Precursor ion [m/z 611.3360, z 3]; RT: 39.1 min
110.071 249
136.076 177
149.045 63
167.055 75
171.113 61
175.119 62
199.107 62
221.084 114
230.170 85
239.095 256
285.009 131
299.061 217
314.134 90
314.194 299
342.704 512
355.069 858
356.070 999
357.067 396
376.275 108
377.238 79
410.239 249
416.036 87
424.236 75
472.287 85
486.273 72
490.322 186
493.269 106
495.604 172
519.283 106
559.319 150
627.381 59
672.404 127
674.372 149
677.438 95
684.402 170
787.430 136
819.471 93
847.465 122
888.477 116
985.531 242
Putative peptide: (+229.16)-FIHGYPTDISPLSR [99%]
Modifications: a TMT 6/10/11-plex tag on the N-terminus; Elemental formula: C82[13C]4H131N20[15N]O23; Error: +1.7 ppm; Matched intensity: 43%; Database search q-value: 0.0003; Observed mass: 1830.986 Da; Specificity: one end was not made by the enzyme
Fragment assignments: b4++ at 342.704, b3++ at 314.194, immonium H at 110.071, y9 at 985.531, b2 at 490.322, immonium Y at 136.076, b4 at 684.402, y5 at 559.319, y7 at 787.430, y6 at 672.404, b5 at 847.465, y8 at 888.477, y9++ at 493.269, a5 at 819.471, internal PTD at 314.134, y4 at 472.287, tag ion at 230.170, b1 at 377.238, b5++ at 424.236, y1 at 175.119, b3 at 627.381

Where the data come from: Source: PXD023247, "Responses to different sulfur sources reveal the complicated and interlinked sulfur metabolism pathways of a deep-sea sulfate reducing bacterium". The material is from Oceanidesulfovibrio marinus. Sample details: run type: fraction series; strain: CS1; material: cells. The peptides result from digestion with trypsin. Measured on Q Exactive Plus (HCD).